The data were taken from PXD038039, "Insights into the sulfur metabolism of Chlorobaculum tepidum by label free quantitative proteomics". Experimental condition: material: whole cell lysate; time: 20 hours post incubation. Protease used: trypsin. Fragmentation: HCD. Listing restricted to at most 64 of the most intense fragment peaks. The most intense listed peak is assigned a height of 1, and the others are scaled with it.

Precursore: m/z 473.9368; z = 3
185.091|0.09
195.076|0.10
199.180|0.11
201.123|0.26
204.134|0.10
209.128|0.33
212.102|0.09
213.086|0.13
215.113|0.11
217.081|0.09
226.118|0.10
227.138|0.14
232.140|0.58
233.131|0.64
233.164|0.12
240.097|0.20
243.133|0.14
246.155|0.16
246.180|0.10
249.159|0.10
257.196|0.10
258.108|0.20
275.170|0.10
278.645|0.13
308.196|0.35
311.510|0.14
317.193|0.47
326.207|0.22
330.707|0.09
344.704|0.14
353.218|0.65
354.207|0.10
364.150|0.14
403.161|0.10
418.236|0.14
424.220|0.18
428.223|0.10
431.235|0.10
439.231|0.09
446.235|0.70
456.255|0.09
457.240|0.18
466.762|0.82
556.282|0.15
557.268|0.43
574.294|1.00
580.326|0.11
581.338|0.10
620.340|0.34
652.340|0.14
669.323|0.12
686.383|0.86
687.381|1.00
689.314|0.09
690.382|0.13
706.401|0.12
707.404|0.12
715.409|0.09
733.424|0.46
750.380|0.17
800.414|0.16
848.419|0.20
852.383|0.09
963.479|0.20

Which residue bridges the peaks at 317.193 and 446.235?
Gap: 129.042 | Match: glutamate (E) | Residue mass: 129.043

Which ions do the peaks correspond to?
y2 = 246.155, b2 = 257.196, y5-H2O^2+ = 278.645, y3 = 317.193, int. TDF = 364.150, y4-H2O = 428.223, y11^3+ = 431.235, y4 = 446.235, y5-H2O = 556.282, y5-NH3 = 557.268, y5 = 574.294, b5 = 620.340, y6 = 687.381, b6-H2O = 715.409, b6 = 733.424

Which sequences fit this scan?
KKTDFILQEAAR (very high, 99%)